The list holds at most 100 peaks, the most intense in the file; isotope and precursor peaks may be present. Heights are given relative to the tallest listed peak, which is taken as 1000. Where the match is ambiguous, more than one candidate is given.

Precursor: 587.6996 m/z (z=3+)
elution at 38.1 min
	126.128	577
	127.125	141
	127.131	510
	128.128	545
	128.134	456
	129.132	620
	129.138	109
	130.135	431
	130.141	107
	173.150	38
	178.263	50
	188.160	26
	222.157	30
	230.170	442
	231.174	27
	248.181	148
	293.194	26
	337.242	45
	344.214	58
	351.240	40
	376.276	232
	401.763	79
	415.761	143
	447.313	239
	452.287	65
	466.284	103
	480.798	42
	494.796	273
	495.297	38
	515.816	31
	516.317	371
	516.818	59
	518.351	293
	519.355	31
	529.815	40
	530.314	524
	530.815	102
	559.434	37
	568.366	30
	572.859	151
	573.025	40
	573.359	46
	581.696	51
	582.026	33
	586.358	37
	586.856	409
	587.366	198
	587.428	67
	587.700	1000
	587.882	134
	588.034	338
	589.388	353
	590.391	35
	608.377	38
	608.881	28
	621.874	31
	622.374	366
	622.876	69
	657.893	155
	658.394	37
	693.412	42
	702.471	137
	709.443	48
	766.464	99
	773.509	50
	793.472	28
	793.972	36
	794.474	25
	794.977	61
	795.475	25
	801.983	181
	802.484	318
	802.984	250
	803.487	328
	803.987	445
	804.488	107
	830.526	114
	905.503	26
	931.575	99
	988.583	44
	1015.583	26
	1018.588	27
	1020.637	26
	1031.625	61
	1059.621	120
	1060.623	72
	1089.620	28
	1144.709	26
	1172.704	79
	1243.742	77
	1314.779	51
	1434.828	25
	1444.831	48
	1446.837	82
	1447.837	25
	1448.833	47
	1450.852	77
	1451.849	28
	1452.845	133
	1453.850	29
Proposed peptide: (+229.16)-NK(+229.16)ETGALAAAK(+229.16)
Posterior probability: 99%
Modifications: a TMT 6/10/11-plex tag on the N-terminus, a TMT 6/10/11-plex tag on K2 and a TMT 6/10/11-plex tag on K11 | Error: +0.3 ppm | Bond coverage: 10 of 10 | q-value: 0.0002 | Measured neutral mass: 1760.077 Da | Residues the ladder does not order: none
Assignments:
mz,ion
126.128,reporter ion
127.125,reporter ion
127.131,reporter ion
128.128,reporter ion
128.134,reporter ion
129.132,reporter ion
129.138,reporter ion
130.135,reporter ion
130.141,reporter ion
230.170,tag ion
231.174,tag ion iso1
344.214,b1
351.240,b2++
376.276,y1
415.761,b3++
447.313,y2
466.284,b4++
494.796,b5++
495.297,b5++ iso1
518.351,y3
519.355,y3 iso1
530.314,b6++
530.815,b6++ iso1
581.696,precursor-H2O+++
582.026,precursor-H2O+++ iso1
587.700,precursor+++
588.034,precursor+++ iso1
589.388,y4
590.391,y4 iso1
622.374,b8++
622.876,b8++ iso1
657.893,b9++
658.394,b9++ iso1
693.412,b10++
702.471,y5
709.443,y10++
773.509,y6
988.583,b5
1031.625,a6
1059.621,b6
1060.623,b6 iso1
1144.709,a7
1172.704,b7
1243.742,b8
1314.779,b9

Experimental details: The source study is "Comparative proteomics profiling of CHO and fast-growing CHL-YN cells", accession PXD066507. The sample is from Cricetulus griseus. Sample conditions: tmt channels: CHO-K1-IgG cells, CHL-YN-IgG cells, lung tissue (triplicates); fraction: 12. Proteins were cut into peptides with trypsin. Data were collected with HCD fragmentation on Orbitrap Fusion Lumos.